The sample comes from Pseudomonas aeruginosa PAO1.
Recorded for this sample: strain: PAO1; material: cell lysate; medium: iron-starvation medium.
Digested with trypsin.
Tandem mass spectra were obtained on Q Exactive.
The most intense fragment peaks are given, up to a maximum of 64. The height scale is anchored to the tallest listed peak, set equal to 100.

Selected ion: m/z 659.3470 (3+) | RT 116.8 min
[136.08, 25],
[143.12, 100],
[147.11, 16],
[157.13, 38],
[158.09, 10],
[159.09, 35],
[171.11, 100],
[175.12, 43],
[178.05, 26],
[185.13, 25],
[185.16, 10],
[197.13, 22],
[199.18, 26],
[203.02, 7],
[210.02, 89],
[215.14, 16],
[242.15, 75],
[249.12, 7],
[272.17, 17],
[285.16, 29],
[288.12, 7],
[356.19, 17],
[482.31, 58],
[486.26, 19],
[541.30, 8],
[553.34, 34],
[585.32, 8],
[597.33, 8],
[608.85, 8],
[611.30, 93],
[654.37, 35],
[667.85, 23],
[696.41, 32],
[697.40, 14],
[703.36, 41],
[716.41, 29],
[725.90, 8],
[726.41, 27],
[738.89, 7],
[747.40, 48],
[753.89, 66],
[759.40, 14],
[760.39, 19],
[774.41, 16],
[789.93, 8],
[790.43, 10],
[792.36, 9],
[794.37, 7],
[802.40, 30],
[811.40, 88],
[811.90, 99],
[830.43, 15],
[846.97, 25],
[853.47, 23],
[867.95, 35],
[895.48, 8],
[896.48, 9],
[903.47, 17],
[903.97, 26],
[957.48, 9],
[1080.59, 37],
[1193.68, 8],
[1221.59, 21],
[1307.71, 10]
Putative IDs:
1. GLAIDTALPSGEEFPRFR (confidence 90%)
Calculated monoisotopic mass: 1975.0163 Da | Intensity explained: 51% | Source protein: Glucans biosynthesis protein G (opgG, Q9HUA5) | Organism: Pseudomonas aeruginosa | Precursor neutral mass: 1975.019 Da | Order taken from the database: G1-L2, P9-F17
Peak annotations: 175.12 [y1] | 1221.59 [y10] | 611.30 [y10²⁺] | 667.85 [y11²⁺] | 703.36 [y12²⁺] | 753.89 [y13²⁺] | 811.40 [y14²⁺] | 867.95 [y15²⁺] | 903.47 [y16²⁺] | 171.11 [b2] | 242.15 [b3] | 158.09 [y1-NH3] | 802.40 [y14-H2O²⁺] | 143.12 [a2] | 157.13 [LA-CO internal] | 185.13 [LA internal] | 288.12 [DTA internal] | 811.90 [y14²⁺ isotope] | 903.97 [y16²⁺ isotope]